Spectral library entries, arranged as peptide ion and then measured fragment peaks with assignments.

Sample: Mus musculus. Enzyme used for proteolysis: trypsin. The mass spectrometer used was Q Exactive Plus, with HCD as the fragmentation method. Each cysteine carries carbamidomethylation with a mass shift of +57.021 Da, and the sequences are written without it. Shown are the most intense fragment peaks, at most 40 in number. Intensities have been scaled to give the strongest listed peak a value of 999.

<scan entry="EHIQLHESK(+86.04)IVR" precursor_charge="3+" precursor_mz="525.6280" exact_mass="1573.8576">
<masses>104.05 110.07 120.08 129.10 130.09 136.08 147.11 152.11 166.06 170.12 175.12 187.14 221.10 242.15 249.10 260.20 267.11 356.70 362.18 380.20 387.27 462.25 477.77 490.24 508.25 519.63 519.96 534.32 582.27 589.34 589.84 599.34 601.40 654.89 688.44 745.42 794.44 817.48 954.54 1067.62</masses>
<heights>97 999 119 142 140 215 122 103 116 297 390 102 389 136 597 133 262 102 131 102 115 95 310 190 85 85 107 107 85 115 207 133 102 124 391 181 85 558 255 116</heights>
<label>"" "imm(H)" "" "" "" "" "" "" "" "" "y1" "" "" "internal IQ" "b2-H2O" "" "b2" "" "b3-H2O" "b3" "y3" "" "y7(2+)" "b4-H2O" "b4" "precursor-H2O(3+)" "precursor-NH3(3+)" "y8(2+)" "" "y9-H2O(2+)" "y9-NH3(2+)" "" "y4" "y10(2+)" "y5" "" "" "y6" "y7" "y8"</label>
</scan>
Reliability: highly likely

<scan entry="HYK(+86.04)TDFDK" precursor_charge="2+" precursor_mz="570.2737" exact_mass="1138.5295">
<masses>110.07 120.08 129.10 130.09 136.08 147.11 152.11 156.10 170.12 173.48 187.14 203.12 226.12 228.11 244.13 262.14 263.10 273.14 301.13 316.19 378.20 409.21 431.21 479.25 497.25 515.26 524.23 594.28 598.30 625.29 713.33 731.34 767.39 839.42 850.41 852.47 910.46 937.48 993.43 1002.48</masses>
<heights>999 268 407 309 236 402 58 69 210 49 87 123 71 59 46 281 44 512 495 46 129 213 71 66 336 109 82 55 50 154 85 272 74 206 45 57 68 49 91 209</heights>
<label>"imm(H)" "imm(F)" "y1-H2O" "y1-NH3" "imm(Y)" "y1" "" "" "" "" "" "" "" "" "y2-H2O" "y2" "internal DF" "a2" "b2" "internal K(+86.04)T" "internal YK(+86.04)" "y3" "internal K(+86.04)TD" "internal YK(+86.04)T" "b3-H2O" "b3" "y4" "internal YK(+86.04)TD" "b4-H2O" "y5" "b5-H2O" "b5" "" "y6" "" "" "" "" "b7" "y7"</label>
</scan>
Reliability: highly likely